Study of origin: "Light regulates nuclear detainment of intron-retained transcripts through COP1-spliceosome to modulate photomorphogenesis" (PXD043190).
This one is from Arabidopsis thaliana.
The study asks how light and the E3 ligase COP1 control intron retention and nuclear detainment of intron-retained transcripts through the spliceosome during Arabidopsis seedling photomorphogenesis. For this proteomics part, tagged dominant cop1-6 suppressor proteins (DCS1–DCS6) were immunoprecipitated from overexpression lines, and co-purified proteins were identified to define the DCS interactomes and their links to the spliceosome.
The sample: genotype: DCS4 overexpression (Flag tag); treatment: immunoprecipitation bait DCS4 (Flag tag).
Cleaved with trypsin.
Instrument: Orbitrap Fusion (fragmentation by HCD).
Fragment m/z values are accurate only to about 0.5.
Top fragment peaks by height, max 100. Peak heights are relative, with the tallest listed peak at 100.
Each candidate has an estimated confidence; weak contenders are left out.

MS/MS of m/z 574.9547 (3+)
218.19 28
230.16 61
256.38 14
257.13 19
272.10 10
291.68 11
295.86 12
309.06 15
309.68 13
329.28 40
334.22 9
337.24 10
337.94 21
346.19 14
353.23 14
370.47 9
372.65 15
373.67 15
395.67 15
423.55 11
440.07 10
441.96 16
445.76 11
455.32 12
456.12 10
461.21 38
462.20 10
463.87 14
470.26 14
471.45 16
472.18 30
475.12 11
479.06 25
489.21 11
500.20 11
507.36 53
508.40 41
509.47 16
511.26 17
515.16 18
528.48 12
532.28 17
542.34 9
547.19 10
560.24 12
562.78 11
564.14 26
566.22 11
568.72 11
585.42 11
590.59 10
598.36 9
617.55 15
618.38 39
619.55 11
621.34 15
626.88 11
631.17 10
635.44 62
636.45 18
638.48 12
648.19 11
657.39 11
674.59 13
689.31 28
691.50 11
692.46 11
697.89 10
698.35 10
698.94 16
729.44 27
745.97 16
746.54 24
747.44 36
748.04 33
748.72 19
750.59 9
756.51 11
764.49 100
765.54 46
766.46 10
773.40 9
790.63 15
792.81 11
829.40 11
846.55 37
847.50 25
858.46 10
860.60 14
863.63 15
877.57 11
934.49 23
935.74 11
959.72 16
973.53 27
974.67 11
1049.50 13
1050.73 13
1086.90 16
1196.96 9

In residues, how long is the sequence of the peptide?
A total of 16 residues.

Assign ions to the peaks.
218.19 y2
230.16 b2
329.28 b3
337.94 b6++
507.36 y5
618.38 y6-NH3
619.55 y6-NH3 13C
635.44 y6
636.45 y6 13C
657.39 b6-NH3
697.89 y13++
747.44 y14++
764.49 y7
765.54 y7 13C
846.55 b8
847.50 b8 13C
877.57 y8
934.49 y9
1049.50 y10

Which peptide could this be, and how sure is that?
TKVPTFDGLEQSSDAK - 0.99

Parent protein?
Phosphoserine aminotransferase 2, chloroplastic (PSAT2, Q9SHP0), residues 187 to 202; it is shared, with other genes numbering 3.

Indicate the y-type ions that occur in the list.
y2, y5, y6, y7, y8, y9, y10, y13 and y14.

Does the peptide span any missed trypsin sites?
The chain stayed uncut after K2, which makes 1.